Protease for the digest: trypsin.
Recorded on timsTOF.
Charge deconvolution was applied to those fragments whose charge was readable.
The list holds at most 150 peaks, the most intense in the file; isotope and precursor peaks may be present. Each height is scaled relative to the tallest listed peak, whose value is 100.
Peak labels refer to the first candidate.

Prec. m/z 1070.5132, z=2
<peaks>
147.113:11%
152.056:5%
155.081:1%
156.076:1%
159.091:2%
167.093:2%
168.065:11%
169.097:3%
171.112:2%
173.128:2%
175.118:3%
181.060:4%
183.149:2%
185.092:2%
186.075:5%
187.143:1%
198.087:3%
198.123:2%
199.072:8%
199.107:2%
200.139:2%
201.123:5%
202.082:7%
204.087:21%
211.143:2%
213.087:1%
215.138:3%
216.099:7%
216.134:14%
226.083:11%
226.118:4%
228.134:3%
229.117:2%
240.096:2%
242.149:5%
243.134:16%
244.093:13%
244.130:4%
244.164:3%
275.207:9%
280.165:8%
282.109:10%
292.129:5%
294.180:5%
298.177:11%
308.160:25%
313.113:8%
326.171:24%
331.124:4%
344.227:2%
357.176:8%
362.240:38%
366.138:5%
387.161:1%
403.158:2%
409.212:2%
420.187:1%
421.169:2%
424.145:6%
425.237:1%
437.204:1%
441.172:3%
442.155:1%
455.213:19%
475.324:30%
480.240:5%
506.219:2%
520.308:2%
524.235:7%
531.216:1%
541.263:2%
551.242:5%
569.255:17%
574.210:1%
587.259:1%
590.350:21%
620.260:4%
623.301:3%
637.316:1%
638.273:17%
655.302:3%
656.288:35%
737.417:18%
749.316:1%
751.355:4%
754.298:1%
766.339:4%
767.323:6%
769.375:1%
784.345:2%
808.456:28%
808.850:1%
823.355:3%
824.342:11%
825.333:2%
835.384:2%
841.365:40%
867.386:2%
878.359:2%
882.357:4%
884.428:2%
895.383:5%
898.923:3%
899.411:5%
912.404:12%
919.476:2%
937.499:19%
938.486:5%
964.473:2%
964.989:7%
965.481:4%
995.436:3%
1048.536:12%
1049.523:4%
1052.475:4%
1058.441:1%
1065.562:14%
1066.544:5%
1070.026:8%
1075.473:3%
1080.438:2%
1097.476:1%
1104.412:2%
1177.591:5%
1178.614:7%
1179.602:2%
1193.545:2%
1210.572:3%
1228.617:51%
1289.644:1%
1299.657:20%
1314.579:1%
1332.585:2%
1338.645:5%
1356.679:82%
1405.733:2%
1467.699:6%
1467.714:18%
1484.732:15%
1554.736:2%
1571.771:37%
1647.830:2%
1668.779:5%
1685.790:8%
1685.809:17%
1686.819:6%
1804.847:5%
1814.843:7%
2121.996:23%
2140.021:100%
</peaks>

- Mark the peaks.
  precursor 2140.021, y12 1356.679, y10 1228.617, b8 841.365, y3 362.240, y14 1571.771, b6 656.288, y4 475.324, y7 808.456, b3-18 308.160, b3 326.171, y5 590.350, y11 1299.657, b4 455.213, y8 937.499, y13-17 1467.714, y6 737.417, y15 1685.809, b6-18 638.273, b5 569.255, IE internal 243.134, y13 1484.732, y9 1065.562, SK internal 216.134, EN internal 244.093, y9-17 1048.536, b9 912.404, y1 147.113, a3 298.177, b8-17 824.342, EN-18 internal 226.083, y2 275.207, IEN internal 357.176, ENS-18 internal 313.113, y16 1814.843, NS internal 202.082, SQ internal 216.099, b7-17 767.323, y15 isotope 1686.819, y15-17 1668.779, IS internal 201.123, b9-17 895.383, YQ internal 292.129, b5-18 551.242, y16-17^2+ 899.411, ENS internal 331.124, b7-18 766.339, y16-18^2+ 898.923, b8-18 823.355, TI internal 215.138, SQ-18 internal 198.087, b10 1075.473, y17^2+ 964.473, b7 784.345, a5 541.263, y3-18 344.227, IS-28 internal 173.128, YQE internal 421.169, DI internal 229.117, SK-18 internal 198.123, YQE-18 internal 403.158, a2 185.092, y14-17 1554.736, b4-18 437.204, TI-28 internal 187.143, QGAY internal 420.187, b2 213.087, NSQG internal 387.161, b10-17 1058.441

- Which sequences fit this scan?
    (-17.03)-QTIENSQGAYQEAFDISKK (0.99)

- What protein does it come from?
  14-3-3 protein theta (Ywhaq, P68254), residues 140 to 158.

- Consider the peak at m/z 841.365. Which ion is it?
  m/z 841.365, ion b8, the first 8 residues (QTIENSQG), charge 1+.